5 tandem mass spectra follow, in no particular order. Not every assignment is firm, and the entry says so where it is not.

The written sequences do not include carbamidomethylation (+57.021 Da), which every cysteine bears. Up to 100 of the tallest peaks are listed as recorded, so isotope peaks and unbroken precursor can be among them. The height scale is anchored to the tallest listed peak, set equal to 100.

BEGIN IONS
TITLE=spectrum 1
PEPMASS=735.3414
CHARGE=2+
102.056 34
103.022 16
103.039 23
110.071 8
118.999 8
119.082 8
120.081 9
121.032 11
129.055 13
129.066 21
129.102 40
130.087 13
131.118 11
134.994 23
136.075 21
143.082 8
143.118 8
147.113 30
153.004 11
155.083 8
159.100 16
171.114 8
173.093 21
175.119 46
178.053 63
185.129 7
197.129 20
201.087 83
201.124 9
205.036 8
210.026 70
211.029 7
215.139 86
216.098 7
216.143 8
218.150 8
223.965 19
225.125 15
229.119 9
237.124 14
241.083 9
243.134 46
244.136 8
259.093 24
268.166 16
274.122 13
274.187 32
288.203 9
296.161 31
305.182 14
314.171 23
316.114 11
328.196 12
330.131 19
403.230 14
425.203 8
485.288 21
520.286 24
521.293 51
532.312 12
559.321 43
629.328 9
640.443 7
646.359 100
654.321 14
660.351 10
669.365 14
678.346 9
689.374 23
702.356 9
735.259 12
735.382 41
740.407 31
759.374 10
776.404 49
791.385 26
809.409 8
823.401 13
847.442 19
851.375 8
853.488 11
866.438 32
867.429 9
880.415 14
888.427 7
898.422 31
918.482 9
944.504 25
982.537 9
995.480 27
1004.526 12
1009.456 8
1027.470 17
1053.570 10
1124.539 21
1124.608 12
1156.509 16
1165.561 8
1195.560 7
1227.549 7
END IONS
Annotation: 102.056 is Imm-E, 129.102 is y1-H2O, 130.087 is y1-NH3, 147.113 is y1, 215.139 is a2, 216.143 is a2 isotope, 225.125 is b2-H2O, 243.134 is b2, 244.136 is b2 isotope, 296.161 is b3-H2O, 314.171 is b3, 425.203 is b4-H2O, 660.351 is y6-H2O, 678.346 is y6, 880.415 is y8, 1009.456 is y9-H2O, 1027.470 is y9, 1156.509 is y10, 1227.549 is y11
Possible sequences:
1. LEAEM[+15.9949]MAGM[+15.9949]EVVK 80%
2. LEAEMM[+15.9949]AGM[+15.9949]EVVK 10%
The peaks do not settle the modification site.

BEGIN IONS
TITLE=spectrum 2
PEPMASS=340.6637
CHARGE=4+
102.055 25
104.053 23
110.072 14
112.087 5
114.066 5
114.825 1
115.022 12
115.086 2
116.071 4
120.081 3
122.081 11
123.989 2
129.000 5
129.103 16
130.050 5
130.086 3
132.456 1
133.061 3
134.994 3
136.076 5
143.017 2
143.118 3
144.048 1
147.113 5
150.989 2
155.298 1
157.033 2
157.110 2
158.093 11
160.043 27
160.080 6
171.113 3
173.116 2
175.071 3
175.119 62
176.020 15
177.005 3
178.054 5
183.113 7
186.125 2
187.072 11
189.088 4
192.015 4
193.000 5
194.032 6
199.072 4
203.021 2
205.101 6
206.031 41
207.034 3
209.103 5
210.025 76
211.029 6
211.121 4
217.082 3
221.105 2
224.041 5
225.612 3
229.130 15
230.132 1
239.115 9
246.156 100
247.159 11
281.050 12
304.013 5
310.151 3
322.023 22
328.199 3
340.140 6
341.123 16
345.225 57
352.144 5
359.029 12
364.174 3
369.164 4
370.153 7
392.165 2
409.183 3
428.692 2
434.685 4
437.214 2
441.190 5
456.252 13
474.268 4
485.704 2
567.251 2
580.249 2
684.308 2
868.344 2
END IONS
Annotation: 102.055 is Imm-E, 104.053 is Imm-M, 110.072 is Imm-H, 112.087 is Imm-R-NH3, 143.118 is VA-CO internal, 157.110 is y1-H2O, 158.093 is y1-NH3, 171.113 is VA internal, 173.116 is y3(2+), 175.119 is y1, 189.088 is SE-CO internal, 199.072 is SE-H2O internal, 205.101 is a2, 209.103 is HA internal, 211.121 is TH-CO internal, 217.082 is SE internal, 221.105 is TH-H2O internal, 229.130 is y2-NH3, 230.132 is y2-NH3 isotope, 239.115 is TH internal, 246.156 is y2, 247.159 is y2 isotope, 310.151 is THA internal, 328.199 is y3-NH3, 345.225 is y3, 352.144 is b3-H2O, 370.153 is b3, 434.685 is b8-H2O(2+), 441.190 is b4, 456.252 is y4-H2O, 474.268 is y4, 684.308 is b6
Possible sequences:
1. MTHAKDDSEVAR 99%
Chemical formula: C54H90N18O21S

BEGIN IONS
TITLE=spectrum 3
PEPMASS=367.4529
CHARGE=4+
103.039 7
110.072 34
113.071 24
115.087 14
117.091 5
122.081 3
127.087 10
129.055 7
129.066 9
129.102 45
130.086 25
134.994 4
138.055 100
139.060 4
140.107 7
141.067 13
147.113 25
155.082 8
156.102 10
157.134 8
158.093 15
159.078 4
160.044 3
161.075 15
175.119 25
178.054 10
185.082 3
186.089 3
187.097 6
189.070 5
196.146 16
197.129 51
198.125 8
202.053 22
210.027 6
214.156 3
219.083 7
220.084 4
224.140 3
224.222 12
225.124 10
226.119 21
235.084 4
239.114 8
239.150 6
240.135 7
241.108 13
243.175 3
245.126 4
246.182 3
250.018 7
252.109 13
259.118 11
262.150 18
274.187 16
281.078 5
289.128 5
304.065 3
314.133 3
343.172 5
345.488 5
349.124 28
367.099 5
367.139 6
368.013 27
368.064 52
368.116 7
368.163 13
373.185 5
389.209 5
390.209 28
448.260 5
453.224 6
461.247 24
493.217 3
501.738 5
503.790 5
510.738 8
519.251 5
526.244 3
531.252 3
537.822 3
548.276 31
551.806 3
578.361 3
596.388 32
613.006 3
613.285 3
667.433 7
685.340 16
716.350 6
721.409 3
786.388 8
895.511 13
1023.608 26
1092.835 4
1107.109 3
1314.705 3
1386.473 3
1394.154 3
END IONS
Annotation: 129.102 is y1-H2O, 130.086 is y1-NH3, 147.113 is y1, 155.082 is b2-CH4SO, 219.083 is b2, 246.182 is y2, 448.260 is y9(2+), 503.790 is y10-NH3(2+), 596.388 is y5, 667.433 is y6, 895.511 is y9, 1023.608 is y10
Possible sequences:
1. AM[+15.9949]PQKGGNAPRPVK 90%
Chemical formula: C62H107N21O18S

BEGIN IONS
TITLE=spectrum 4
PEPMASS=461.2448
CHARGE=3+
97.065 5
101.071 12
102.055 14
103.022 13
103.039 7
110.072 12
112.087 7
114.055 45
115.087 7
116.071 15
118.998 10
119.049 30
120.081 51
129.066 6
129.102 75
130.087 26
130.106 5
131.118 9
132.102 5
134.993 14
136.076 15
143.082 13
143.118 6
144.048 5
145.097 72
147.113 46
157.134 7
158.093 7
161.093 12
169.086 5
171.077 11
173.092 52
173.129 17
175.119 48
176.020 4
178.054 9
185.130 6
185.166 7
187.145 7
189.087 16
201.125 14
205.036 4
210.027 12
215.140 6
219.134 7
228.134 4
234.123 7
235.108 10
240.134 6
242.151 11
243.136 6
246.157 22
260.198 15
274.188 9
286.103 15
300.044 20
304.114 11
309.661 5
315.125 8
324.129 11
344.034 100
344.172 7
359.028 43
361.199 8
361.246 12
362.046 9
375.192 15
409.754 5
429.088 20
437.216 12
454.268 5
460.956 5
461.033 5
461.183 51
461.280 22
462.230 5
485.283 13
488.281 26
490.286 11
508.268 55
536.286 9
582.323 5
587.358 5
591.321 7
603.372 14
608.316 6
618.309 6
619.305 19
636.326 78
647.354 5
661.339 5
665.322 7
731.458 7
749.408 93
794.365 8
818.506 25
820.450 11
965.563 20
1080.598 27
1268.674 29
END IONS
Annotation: 102.055 is Imm-E, 114.055 is b1, 120.081 is Imm-F, 129.102 is y1-H2O, 130.087 is y1-NH3, 130.106 is y1-H2O isotope, 147.113 is y1, 173.092 is a2, 260.198 is y2, 286.103 is STD-H2O internal, 304.114 is STD internal, 361.246 is y3, 409.754 is y7(2+), 490.286 is y4, 582.323 is y10-H2O(2+), 591.321 is y10(2+), 603.372 is y5, 618.309 is b11(2+), 731.458 is y6, 818.506 is y7, 965.563 is y8, 1080.598 is y9, 1268.674 is y11
Possible sequences:
1. [+42.0106]-ASTDFSKIETLK 99%
Chemical formula: C61H100N14O22

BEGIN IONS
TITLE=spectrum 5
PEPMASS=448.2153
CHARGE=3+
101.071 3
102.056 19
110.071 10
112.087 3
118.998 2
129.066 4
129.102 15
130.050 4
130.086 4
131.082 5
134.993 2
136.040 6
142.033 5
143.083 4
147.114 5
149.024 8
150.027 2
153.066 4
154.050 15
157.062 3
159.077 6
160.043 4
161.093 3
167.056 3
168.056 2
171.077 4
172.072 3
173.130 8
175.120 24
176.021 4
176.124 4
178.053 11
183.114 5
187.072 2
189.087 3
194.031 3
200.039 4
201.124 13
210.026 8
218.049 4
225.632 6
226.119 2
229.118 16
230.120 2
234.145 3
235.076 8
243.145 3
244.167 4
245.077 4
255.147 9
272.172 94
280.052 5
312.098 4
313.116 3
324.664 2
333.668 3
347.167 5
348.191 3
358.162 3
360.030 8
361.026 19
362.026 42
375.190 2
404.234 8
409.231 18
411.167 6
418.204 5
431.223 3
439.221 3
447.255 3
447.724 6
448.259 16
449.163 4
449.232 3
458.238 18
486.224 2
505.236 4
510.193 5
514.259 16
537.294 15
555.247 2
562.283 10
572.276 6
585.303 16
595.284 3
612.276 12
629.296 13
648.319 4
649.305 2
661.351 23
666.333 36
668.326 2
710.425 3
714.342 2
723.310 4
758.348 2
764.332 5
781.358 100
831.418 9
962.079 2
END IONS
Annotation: 102.056 is Imm-E, 112.087 is Imm-R-NH3, 175.120 is y1, 176.124 is y1 isotope, 226.119 is b2-NH3, 243.145 is b2, 255.147 is y2-NH3, 272.172 is y2, 458.238 is y4, 514.259 is b5, 555.247 is y5-NH3, 572.276 is y5, 585.303 is b6, 612.276 is y6-NH3, 629.296 is y6, 714.342 is b7, 758.348 is y7
Possible sequences:
1. KNVGDAEGNGEPR 99%
Chemical formula: C53H87N19O22

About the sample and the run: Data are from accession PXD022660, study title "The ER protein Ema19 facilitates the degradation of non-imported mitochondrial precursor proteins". Species listed for the study: Chlamydomonas reinhardtii and Saccharomyces cerevisiae. Yeast grown in full glucose medium, glass-bead lysis, GFP-Trap pull-down, on-bead trypsin digest, C18 stage tips; 30 cm C18 column, 90 min gradient, Q Exactive HF, data-dependent top15 HCD. Peptides were generated by digestion with trypsin. Source instrument: Q Exactive HF. Fragment m/z values are singly charged equivalents where a charge could be assigned, and as recorded otherwise.